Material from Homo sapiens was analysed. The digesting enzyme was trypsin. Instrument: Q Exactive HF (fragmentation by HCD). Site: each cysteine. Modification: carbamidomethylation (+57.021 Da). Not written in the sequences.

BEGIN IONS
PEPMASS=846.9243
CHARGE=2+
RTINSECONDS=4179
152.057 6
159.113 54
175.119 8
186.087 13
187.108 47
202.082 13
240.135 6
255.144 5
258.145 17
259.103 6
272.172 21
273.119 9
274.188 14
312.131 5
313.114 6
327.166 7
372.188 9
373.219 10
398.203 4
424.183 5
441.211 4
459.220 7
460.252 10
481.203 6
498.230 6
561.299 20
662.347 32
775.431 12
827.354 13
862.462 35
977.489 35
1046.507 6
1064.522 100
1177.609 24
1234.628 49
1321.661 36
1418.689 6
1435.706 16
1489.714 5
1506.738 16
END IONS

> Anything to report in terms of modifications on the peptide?
No modifications to list.

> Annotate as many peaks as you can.
y1 175.119; y2 272.172; y3 373.219; y4 460.252; y5 561.299; y6 662.347; y7 775.431; y8 862.462; y9 977.489; y10 1064.522; y11 1177.609; y12 1234.628; y13 1321.661; y14 1435.706; y15 1506.738; b2 187.108; b3 258.145; b4 372.188; b5 459.220; y2-NH3 255.144; y10-H2O 1046.507; y14-NH3 1418.689; y15-NH3 1489.714; b3-H2O 240.135; b5-H2O 441.211; b6-H2O 498.230; a2 159.113; AN internal 186.087; NS internal 202.082; NSG internal 259.103; ANS internal 273.119

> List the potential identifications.
SVANSGLSDSLTTSTPR - 99%

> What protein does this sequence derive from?
STE20-related kinase adapter protein alpha (STRADA, Q7RTN6), residues 317 to 333.